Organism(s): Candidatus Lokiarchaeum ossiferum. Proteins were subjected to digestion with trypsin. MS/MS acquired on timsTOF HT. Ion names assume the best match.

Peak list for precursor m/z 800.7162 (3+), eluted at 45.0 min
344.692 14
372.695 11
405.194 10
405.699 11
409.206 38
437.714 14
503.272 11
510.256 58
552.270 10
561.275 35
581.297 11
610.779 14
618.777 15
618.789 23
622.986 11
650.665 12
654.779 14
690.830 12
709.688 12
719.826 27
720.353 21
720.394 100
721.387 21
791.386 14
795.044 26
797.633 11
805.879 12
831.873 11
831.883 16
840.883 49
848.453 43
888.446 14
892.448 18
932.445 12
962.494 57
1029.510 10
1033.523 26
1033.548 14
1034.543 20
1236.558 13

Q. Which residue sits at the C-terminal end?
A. Lysine, i.e. K.

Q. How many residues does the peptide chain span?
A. A total of 21 residues.

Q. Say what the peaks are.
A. {"409.206": "y3", "510.256": "y4", "720.394": "y6", "848.453": "y7", "962.494": "y8", "1033.523": "y9", "690.830": "y12²⁺", "720.353": "b6", "791.386": "b7", "892.448": "b8", "561.275": "b10²⁺", "1236.558": "b11", "618.789": "b11²⁺", "719.826": "b13²⁺", "840.883": "b15²⁺", "831.883": "y15-H2O²⁺", "437.714": "b8-H2O²⁺", "552.270": "b10-H2O²⁺", "831.873": "b15-H2O²⁺", "795.044": "prec-NH3³⁺"}

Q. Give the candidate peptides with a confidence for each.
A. IRDGFMATQTDMANQPITFDK
How sure: 99%
Also possible: none close

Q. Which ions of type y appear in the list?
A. y3, y4, y6, y7, y8, y9 and y12.

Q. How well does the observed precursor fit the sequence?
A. Referenced to the computed m/z of 800.7156, the error is +0.8 ppm.